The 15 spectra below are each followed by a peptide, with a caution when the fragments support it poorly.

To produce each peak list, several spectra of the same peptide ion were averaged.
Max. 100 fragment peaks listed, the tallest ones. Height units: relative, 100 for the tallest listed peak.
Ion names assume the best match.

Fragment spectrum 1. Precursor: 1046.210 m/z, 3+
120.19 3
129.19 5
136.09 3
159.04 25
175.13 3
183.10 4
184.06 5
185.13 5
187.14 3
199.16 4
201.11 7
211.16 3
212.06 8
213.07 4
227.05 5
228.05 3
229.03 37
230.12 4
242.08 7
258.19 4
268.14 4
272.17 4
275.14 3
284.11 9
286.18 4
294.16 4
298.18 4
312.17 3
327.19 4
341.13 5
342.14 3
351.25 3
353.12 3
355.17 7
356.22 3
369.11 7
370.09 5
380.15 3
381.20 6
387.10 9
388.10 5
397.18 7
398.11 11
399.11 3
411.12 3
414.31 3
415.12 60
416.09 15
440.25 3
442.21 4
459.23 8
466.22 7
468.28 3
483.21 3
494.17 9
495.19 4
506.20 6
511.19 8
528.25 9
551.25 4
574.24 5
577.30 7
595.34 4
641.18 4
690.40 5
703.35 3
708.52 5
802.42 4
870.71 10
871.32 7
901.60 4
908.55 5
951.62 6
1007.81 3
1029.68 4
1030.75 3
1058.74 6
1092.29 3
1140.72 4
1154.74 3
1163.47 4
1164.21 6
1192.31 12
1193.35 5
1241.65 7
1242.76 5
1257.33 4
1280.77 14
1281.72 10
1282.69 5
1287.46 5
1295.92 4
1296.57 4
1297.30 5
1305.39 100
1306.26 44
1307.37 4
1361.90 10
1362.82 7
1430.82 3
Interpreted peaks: 159.04 is Imm-W; 201.11 is a(2); 212.06 is b(2)-NH3; 229.03 is b(2); 275.14 is y(2); 387.10 is a(3); 398.11 is b(3)-NH3; 399.11 is b(3)-NH3 isotope; 415.12 is b(3); 416.09 is b(3) isotope; 459.23 is y(4); 528.25 is b(4); 574.24 is y(5); 703.35 is y(6); 802.42 is y(7); 870.71 is y(26)³⁺; 901.60 is y(8); 951.62 is y(19)²⁺; 1029.68 is y(9); 1030.75 is y(9) isotope; 1192.31 is y(24)²⁺; 1241.65 is y(11); 1242.76 is y(11) isotope; 1305.39 is y(26)²⁺; 1361.90 is y(27)²⁺
Sequence: NNWLPEGPITIGVTSGASTPDKVVEDALQK, very high
Molecular formula: C138H222N36O47

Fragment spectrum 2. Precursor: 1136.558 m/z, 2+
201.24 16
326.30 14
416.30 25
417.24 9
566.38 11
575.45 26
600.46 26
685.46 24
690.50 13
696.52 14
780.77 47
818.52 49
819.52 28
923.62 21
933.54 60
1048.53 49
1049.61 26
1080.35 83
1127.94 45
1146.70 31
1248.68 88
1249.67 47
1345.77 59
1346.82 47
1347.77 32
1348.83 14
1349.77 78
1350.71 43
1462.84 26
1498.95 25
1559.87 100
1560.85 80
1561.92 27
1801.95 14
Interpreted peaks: 685.46 is a(8); 780.77 is y(14)²⁺; 818.52 is y(7); 819.52 is y(7) isotope; 923.62 is b(10); 933.54 is y(8); 1048.53 is y(9); 1049.61 is y(9) isotope; 1080.35 is y(21)²⁺; 1127.94 is precursor-H2O²⁺; 1248.68 is y(11); 1249.67 is y(11) isotope; 1349.77 is y(12); 1350.71 is y(12) isotope; 1462.84 is y(13); 1559.87 is y(14); 1560.85 is y(14) isotope
Sequence: LPFGGGPSPLTSLDDEDATNLR, high
Molecular formula: C98H154N26O36

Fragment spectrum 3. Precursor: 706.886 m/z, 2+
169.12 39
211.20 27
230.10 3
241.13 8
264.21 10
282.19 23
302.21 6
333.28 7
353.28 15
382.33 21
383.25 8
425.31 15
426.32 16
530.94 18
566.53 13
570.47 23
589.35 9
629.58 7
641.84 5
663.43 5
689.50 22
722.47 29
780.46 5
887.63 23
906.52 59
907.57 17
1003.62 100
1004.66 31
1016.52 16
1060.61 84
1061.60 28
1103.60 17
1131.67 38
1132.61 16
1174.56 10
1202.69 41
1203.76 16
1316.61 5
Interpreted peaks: 211.20 is b(2); 264.21 is b(3)-H2O; 282.19 is b(3); 353.28 is b(4); 382.33 is a(5); 425.31 is y(3); 530.94 is y(10)²⁺; 566.53 is y(11)²⁺; 663.43 is a(8); 722.47 is y(6); 906.52 is y(8); 907.57 is y(8) isotope; 1003.62 is y(9); 1004.66 is y(9) isotope; 1060.61 is y(10); 1061.60 is y(10) isotope; 1131.67 is y(11); 1132.61 is y(11) isotope; 1202.69 is y(12); 1203.76 is y(12) isotope
Sequence: LPAAGPPSPAEHLR, very high
Molecular formula: C63H101N19O18

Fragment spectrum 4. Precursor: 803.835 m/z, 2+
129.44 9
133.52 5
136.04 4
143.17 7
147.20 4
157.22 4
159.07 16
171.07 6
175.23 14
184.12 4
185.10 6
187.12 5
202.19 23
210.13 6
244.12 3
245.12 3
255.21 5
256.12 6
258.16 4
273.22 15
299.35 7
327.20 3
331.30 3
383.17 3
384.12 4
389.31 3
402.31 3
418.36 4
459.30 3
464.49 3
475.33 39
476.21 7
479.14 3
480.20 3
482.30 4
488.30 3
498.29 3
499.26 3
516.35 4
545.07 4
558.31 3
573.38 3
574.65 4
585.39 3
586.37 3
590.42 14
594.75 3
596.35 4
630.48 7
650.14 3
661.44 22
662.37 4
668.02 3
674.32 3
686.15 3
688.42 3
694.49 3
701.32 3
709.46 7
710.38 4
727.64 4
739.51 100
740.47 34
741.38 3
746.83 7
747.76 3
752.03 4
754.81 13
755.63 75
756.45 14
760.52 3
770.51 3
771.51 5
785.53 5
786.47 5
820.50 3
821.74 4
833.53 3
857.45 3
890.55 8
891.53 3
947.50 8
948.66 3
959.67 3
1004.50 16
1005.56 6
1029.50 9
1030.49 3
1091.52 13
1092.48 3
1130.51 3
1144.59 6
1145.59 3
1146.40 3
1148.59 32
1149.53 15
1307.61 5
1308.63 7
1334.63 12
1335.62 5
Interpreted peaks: 157.22 is y(1)-H2O; 159.07 is Imm-W; 175.23 is y(1); 184.12 is b(2)-H2O; 185.10 is b(2)-NH3; 202.19 is b(2); 255.21 is b(3)-H2O; 256.12 is b(3)-NH3; 273.22 is b(3); 418.36 is y(3); 459.30 is b(4); 475.33 is y(4); 476.21 is y(4) isotope; 488.30 is a(5); 498.29 is b(5)-H2O; 499.26 is b(5)-NH3; 516.35 is b(5); 573.38 is y(5)-NH3; 585.39 is b(6)-H2O; 590.42 is y(5); 661.44 is y(6); 662.37 is y(6) isotope; 833.53 is y(8); 890.55 is y(9); 891.53 is y(9) isotope; 947.50 is y(10); 948.66 is y(10) isotope; 1004.50 is y(11); 1005.56 is y(11) isotope; 1091.52 is y(12); 1092.48 is y(12) isotope; 1130.51 is y(13)-H2O; 1148.59 is y(13); 1149.53 is y(13) isotope; 1334.63 is y(14); 1335.62 is y(14) isotope
Sequence: NSAWGSGGGGDAN(deam)GGWR, very high
Molecular formula: C66H91N23O25

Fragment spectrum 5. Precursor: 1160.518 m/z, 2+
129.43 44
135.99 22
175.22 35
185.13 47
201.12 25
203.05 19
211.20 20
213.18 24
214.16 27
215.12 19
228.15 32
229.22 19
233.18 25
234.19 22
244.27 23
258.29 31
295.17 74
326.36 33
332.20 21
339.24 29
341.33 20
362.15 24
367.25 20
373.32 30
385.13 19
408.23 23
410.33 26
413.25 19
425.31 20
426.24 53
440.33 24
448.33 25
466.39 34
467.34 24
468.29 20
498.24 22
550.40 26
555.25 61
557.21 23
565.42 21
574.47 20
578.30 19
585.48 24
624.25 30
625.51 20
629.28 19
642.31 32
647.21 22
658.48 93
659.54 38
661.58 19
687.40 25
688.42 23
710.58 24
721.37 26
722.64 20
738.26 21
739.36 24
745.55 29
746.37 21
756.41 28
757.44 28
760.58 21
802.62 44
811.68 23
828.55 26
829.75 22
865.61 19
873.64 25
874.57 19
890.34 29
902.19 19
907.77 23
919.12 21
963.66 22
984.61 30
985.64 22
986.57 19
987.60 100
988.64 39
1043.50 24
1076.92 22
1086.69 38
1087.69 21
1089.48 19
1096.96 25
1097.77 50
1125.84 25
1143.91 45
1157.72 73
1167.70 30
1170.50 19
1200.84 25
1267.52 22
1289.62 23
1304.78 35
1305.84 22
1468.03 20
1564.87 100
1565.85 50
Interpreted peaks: 234.19 is y(2); 295.17 is b(2); 408.23 is b(3)-H2O; 426.24 is b(3); 448.33 is y(4); 555.25 is b(4); 624.25 is b(5)-H2O; 642.31 is b(5); 658.48 is y(6); 659.54 is y(6) isotope; 738.26 is b(6)-H2O; 739.36 is b(6)-NH3; 745.55 is y(7); 756.41 is b(6); 802.62 is y(8); 873.64 is y(9); 987.60 is y(10); 988.64 is y(10) isotope; 1086.69 is y(11); 1087.69 is y(11) isotope; 1157.72 is y(12); 1304.78 is y(13); 1305.84 is y(13) isotope; 1564.87 is y(15); 1565.85 is y(15) isotope
Sequence: M(ox)M(ox)MESNPYFAVNAGSPLDVSK, high; or MM(ox)M(ox)ESNPYFAVNAGSPLDVSK, very low; or M(ox)MM(ox)ESNPYFAVNAGSPLDVSK, very low
Molecular formula: C99H154N24O34S3

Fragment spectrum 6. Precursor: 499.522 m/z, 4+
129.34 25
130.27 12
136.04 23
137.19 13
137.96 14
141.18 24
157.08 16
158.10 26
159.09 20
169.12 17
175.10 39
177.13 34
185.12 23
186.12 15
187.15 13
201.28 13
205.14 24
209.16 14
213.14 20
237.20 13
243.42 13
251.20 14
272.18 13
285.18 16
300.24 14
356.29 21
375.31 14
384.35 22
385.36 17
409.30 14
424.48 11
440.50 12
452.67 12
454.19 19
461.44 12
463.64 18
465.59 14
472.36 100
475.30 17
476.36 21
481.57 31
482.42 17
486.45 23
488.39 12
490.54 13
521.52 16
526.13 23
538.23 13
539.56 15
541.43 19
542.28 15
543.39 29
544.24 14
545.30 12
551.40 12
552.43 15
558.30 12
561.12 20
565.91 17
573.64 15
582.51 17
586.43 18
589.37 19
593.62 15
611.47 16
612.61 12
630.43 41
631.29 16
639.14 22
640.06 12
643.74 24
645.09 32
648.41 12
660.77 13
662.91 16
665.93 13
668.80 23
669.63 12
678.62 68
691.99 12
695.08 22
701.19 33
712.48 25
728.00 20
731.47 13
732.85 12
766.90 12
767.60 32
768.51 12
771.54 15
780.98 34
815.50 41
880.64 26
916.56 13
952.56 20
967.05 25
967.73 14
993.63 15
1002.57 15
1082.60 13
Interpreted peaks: 158.10 is a(2) or y(1)-NH3; 175.10 is y(1); 486.45 is y(4); 541.43 is b(5); 543.39 is y(5); 544.24 is y(5) isotope; 558.30 is b(10)²⁺; 565.91 is y(10)²⁺; 630.43 is y(6); 631.29 is y(6) isotope; 678.62 is y(12)²⁺; 728.00 is y(13)²⁺; 767.60 is y(7); 768.51 is y(7) isotope; 880.64 is y(8); 993.63 is y(9); 1002.57 is b(9)
Sequence: NAAFHVPQHLLHSGPLTR, very high
Molecular formula: C90H139N29O23

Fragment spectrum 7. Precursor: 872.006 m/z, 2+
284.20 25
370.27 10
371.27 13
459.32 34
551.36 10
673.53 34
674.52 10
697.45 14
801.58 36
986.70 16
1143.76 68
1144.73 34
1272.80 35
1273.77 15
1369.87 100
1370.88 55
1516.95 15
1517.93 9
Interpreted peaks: 370.27 is y(3)-H2O; 371.27 is y(3)-NH3; 459.32 is y(4); 673.53 is y(6); 674.52 is y(6) isotope; 801.58 is y(7); 1143.76 is y(11); 1144.73 is y(11) isotope; 1272.80 is y(12); 1273.77 is y(12) isotope; 1369.87 is y(13); 1370.88 is y(13) isotope; 1516.95 is y(14); 1517.93 is y(14) isotope
Sequence: LIFPEGTLAQTLAQLK, high
Molecular formula: C81H135N19O23

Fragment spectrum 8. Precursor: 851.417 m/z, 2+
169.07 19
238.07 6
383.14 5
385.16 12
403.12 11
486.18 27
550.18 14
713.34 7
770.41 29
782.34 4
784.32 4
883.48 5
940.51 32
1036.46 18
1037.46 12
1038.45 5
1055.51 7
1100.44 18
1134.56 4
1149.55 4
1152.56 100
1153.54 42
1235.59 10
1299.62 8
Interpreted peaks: 169.07 is b(2); 238.07 is b(3)-H2O; 385.16 is b(4)-H2O; 403.12 is b(4); 486.18 is y(4); 550.18 is b(5); 713.34 is y(7); 770.41 is y(8); 883.48 is y(9); 940.51 is y(10); 1055.51 is y(11); 1134.56 is y(12)-H2O; 1152.56 is y(12); 1153.54 is y(12) isotope; 1299.62 is y(13)
Sequence: PASFM(ox)PDGIGGGLDVPR, very high
Molecular formula: C74H116N20O24S

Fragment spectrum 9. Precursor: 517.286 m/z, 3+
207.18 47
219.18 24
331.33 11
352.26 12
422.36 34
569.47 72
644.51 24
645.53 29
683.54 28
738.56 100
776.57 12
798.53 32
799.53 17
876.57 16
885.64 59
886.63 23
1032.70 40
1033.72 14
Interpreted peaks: 422.36 is y(4)-H2O; 683.54 is y(12)²⁺; 738.56 is y(7); 885.64 is y(8); 886.63 is y(8) isotope; 1032.70 is y(9); 1033.72 is y(9) isotope
Sequence: LAM(ox)GEFFGIKPPVK, high
Molecular formula: C74H116N16O18S

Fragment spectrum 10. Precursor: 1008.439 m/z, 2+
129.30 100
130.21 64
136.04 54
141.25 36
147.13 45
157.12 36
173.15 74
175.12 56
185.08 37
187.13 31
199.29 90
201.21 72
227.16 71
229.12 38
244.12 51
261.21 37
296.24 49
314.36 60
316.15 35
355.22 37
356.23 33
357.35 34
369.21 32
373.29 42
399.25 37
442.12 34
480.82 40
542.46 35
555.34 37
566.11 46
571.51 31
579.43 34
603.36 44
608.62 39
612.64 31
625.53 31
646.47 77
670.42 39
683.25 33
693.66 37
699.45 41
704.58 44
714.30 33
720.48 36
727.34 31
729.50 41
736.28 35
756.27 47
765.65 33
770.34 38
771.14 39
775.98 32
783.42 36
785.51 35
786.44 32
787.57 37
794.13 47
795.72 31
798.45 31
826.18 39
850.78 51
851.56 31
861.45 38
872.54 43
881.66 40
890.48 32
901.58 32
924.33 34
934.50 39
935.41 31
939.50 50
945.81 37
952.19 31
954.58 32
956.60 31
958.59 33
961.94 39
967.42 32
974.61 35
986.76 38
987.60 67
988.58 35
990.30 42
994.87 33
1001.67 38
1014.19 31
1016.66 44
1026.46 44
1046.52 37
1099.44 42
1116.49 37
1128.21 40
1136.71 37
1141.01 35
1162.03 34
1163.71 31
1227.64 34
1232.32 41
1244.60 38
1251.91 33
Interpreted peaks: 147.13 is y(1); 199.29 is a(2); 227.16 is b(2); 261.21 is y(2); 314.36 is b(3); 542.46 is b(5); 555.34 is y(4); 670.42 is y(5); 785.51 is y(6); 872.54 is y(7); 952.19 is y(16)²⁺; 987.60 is y(8); 988.58 is y(8) isotope; 1116.49 is y(9); 1244.60 is y(10)
Sequence: LLSLDDDQEDSDDFFNK, very high
Molecular formula: C86H126N20O36

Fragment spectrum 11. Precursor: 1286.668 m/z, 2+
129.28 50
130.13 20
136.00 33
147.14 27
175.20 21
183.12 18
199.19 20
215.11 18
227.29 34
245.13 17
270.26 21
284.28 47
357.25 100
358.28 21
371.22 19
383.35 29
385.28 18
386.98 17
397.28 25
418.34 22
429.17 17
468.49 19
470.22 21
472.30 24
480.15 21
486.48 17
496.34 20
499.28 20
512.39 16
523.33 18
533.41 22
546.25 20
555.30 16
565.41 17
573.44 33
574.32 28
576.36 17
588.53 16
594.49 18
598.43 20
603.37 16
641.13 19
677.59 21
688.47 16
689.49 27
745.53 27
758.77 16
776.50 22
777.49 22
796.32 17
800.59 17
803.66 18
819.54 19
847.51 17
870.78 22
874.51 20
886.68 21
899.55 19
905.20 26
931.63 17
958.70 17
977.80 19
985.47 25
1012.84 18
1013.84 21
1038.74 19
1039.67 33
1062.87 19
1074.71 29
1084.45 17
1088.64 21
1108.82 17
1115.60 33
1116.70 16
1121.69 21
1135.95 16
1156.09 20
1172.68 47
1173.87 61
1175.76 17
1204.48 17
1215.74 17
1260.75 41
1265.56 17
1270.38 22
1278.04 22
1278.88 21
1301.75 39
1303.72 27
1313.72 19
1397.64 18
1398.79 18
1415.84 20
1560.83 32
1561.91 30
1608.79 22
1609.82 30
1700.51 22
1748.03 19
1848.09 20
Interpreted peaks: 129.28 is y(1)-H2O; 136.00 is Imm-Y; 147.14 is y(1); 199.19 is a(2); 227.29 is b(2); 284.28 is b(3); 357.25 is y(3); 358.28 is y(3) isotope; 397.28 is b(4); 486.48 is y(4); 496.34 is b(5); 573.44 is y(5); 688.47 is y(6); 745.53 is y(7); 874.51 is y(8); 1012.84 is b(10); 1074.71 is y(10); 1088.64 is y(19)²⁺; 1173.87 is y(21)²⁺; 1175.76 is b(11); 1260.75 is y(11); 1278.04 is precursor-H2O²⁺; 1397.64 is y(12); 1398.79 is y(12) isotope; 1560.83 is y(13); 1561.91 is y(13) isotope; 1848.09 is y(16)
Sequence: LLGLVTQTSVYHWSIEGDSEPLK, very high
Molecular formula: C117H182N28O37

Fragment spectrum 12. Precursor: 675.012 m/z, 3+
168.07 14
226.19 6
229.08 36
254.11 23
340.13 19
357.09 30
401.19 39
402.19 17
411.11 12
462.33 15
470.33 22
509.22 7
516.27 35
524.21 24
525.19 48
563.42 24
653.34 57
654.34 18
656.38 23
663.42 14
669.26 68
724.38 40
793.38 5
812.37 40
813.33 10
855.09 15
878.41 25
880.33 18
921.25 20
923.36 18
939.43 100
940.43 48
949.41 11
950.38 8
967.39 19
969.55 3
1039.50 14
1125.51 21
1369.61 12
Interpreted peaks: 168.07 is b(2)-H2O; 401.19 is y(3); 470.33 is y(8)²⁺; 516.27 is y(4); 524.21 is b(5)-H2O; 525.19 is b(5)-NH3; 563.42 is y(10)²⁺; 653.34 is y(5); 654.34 is y(5) isotope; 656.38 is y(12)²⁺; 669.26 is precursor-H2O³⁺; 724.38 is y(6); 793.38 is y(7)-H2O; 812.37 is b(16)²⁺; 880.33 is b(9)-H2O; 939.43 is y(8); 940.43 is y(8) isotope; 967.39 is b(10)-H2O; 1125.51 is y(10)
Sequence: QGLQDLGADSVQSAHDLLR, high
Molecular formula: C84H139N27O31

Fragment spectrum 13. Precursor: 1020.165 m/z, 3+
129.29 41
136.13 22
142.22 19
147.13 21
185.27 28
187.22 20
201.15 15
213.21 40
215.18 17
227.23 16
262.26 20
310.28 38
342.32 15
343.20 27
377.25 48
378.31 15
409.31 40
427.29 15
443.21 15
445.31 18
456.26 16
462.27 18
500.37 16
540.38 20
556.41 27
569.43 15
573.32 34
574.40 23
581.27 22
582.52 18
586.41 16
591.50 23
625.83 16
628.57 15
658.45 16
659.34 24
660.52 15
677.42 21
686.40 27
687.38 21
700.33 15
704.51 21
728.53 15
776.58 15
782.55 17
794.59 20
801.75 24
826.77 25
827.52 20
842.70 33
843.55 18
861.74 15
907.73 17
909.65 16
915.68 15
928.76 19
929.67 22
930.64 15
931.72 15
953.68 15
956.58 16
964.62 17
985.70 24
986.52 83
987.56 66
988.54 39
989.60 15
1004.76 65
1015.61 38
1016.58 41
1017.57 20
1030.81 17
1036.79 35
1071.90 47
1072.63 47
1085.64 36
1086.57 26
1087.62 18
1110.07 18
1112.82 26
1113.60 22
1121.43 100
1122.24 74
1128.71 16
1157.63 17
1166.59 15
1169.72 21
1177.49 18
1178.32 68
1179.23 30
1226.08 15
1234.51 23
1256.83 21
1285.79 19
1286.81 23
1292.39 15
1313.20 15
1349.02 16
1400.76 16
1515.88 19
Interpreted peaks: 136.13 is Imm-Y; 147.13 is y(1); 187.22 is a(2); 215.18 is b(2); 310.28 is y(2); 409.31 is y(3); 573.32 is b(5)-H2O; 581.27 is y(5); 686.40 is b(6)-H2O; 704.51 is b(6); 728.53 is y(6); 986.52 is y(10); 987.56 is y(10) isotope; 1036.79 is y(20)²⁺; 1071.90 is y(21)²⁺; 1085.64 is y(11); 1086.57 is y(11) isotope; 1121.43 is y(22)²⁺; 1128.71 is b(22)-H2O²⁺; 1178.32 is y(23)²⁺; 1285.79 is y(13); 1292.39 is y(25)²⁺; 1400.76 is y(14); 1515.88 is y(15) or a(14)
Sequence: LTFNDLIVATNGFHN(deam)DSLVGSGGFGDVYK, moderate; or LTFNDLIVATN(deam)GFHNDSLVGSGGFGDVYK, very low

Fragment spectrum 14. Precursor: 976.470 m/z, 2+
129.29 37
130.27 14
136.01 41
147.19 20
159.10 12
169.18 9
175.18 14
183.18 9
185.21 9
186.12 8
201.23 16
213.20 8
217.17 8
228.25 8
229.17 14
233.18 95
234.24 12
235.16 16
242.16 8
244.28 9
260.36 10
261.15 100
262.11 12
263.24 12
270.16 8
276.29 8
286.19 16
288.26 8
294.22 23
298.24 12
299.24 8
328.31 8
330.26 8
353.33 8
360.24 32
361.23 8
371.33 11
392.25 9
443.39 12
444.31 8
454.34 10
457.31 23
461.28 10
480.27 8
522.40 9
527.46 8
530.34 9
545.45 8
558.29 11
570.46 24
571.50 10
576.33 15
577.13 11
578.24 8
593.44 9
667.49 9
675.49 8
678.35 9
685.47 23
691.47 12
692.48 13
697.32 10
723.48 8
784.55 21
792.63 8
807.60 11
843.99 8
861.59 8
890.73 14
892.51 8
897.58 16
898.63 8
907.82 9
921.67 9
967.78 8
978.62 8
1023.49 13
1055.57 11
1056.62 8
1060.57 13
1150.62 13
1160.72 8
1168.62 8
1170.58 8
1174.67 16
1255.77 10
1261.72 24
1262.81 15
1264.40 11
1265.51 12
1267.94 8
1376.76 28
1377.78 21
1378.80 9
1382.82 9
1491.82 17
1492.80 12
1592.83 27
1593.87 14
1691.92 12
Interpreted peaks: 129.29 is y(1)-H2O; 136.01 is Imm-Y; 147.19 is y(1); 233.18 is a(2); 261.15 is b(2); 276.29 is y(2)-H2O; 294.22 is y(2); 360.24 is b(3); 361.23 is b(3) isotope; 443.39 is b(4)-H2O; 457.31 is y(3); 461.28 is b(4); 558.29 is b(5)-H2O; 570.46 is y(4); 571.50 is y(4) isotope; 576.33 is b(5); 685.47 is y(5); 691.47 is b(6); 784.55 is y(6); 892.51 is b(8); 897.58 is y(7); 898.63 is y(7) isotope; 967.78 is precursor-H2O²⁺; 1055.57 is b(9); 1056.62 is b(9) isotope; 1060.57 is y(8); 1150.62 is b(10)-H2O; 1168.62 is b(10); 1174.67 is y(9); 1261.72 is y(10); 1262.81 is y(10) isotope; 1376.76 is y(11); 1377.78 is y(11) isotope; 1382.82 is b(12); 1491.82 is y(12); 1492.80 is y(12) isotope; 1592.83 is y(13); 1593.87 is y(13) isotope; 1691.92 is y(14)
Sequence: PYVTDN(deam)SNYIVDLYFK, high; or PYVTDNSN(deam)YIVDLYFK, very low
Molecular formula: C92H130N18O29

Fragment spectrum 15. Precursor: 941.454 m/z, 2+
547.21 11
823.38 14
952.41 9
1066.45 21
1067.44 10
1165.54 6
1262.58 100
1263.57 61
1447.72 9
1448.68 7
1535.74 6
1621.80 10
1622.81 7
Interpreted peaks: 547.21 is y(5); 823.38 is y(7); 952.41 is y(8); 1066.45 is y(9); 1067.44 is y(9) isotope; 1165.54 is y(10); 1262.58 is y(11); 1263.57 is y(11) isotope; 1447.72 is y(13); 1448.68 is y(13) isotope; 1621.80 is y(15); 1622.81 is y(15) isotope
Sequence: M(ox)ISSGQPVNEYIDSAVR, very high
Molecular formula: C79H128N22O29S

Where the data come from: The sample was obtained from Zea mays. Ions fragmented via HCD. Fragments were measured at unit resolution, so match them within 0.5 m/z.